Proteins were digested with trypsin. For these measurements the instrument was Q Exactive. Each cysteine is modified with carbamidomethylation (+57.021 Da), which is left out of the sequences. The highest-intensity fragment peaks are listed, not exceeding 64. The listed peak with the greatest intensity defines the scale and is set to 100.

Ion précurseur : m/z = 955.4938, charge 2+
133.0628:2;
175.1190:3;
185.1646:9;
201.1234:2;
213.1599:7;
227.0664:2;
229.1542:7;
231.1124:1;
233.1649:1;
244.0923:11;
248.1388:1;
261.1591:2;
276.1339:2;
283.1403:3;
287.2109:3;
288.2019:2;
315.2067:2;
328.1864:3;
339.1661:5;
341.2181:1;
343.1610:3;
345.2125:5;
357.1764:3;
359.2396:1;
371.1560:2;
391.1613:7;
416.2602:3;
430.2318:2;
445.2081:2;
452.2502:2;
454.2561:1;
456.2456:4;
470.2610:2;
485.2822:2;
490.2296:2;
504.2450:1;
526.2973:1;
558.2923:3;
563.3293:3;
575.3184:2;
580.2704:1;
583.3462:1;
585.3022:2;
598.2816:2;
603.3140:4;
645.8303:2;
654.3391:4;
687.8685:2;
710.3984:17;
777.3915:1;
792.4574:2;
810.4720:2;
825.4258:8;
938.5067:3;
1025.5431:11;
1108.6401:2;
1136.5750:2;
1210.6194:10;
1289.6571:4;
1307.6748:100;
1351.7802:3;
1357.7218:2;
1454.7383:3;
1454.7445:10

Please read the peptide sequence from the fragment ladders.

In neutral form, the 2+ precursor at m/z 955.4938 has a mass of 1908.973 Da.

Reading the y ions from the C-terminus, with water plus a proton (19.018) as the start:
y1 175.1190: +156.1012 = R
y2 288.2019: +113.0829 = L/I
y3 359.2396: +71.0377 = A
y4 416.2602: +57.0206 = G
y5 563.3293: +147.0691 = F
y6 710.3984: +147.0691 = F
y7 825.4258: +115.0274 = D
y8 938.5067: +113.0809 = L/I
y9 1025.5431: +87.0364 = S
y11 1210.6194: +185.0763 = possibly A + N, or G + Q (order not shown)
y12 1307.6748: +97.0554 = P
y13 1454.7445: +147.0697 = F
Delta mass, final y ion to intact peptide (MH+): 455.24 = a gap that this step does not resolve

Here is the b series, read from the N-terminus and starting from a proton (1.007):
b2 213.1599: +212.1526 = possibly L/I + V (order not shown)
b3 328.1864: +115.0265 = D
b4 456.2456: +128.0592 = Q
b5 603.3140: +147.0684 = F

From these steps alone: <212.1526>DQFP<185.0763>SLDFFGALR. Mass does not tell L from I, so L stands for either.

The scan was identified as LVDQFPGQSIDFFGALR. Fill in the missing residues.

LV weighs 212.152, for the gap of 212.1526.
GQ weighs 185.080, for the gap of 185.0763.
Peptide mass: 1908.973 Da (calculated).

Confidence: 99%
Ion assignments: {"y1": 175.1190, "a2": 185.1646, "int SI": 201.1234, "b2": 213.1599, "int DQ": 244.0923, "int QF-28": 248.1388, "int QF": 276.1339, "int PGQ": 283.1403, "y2": 288.2019, "b3": 328.1864, "int VDQ": 343.1610, "y3": 359.2396, "int DQF": 391.1613, "y4": 416.2602, "b4": 456.2456, "int VDQF": 490.2296, "y5": 563.3293, "a5": 575.3184, "b5-18": 585.3022, "int PGQSID": 598.2816, "b5": 603.3140, "y12-17^2": 645.8303, "y12^2": 654.3391, "y6": 710.3984, "y7": 825.4258, "y8": 938.5067, "y9": 1025.5431, "y10-17": 1136.5750, "y11": 1210.6194, "y12-18": 1289.6571, "y12": 1307.6748, "y13": 1454.7445}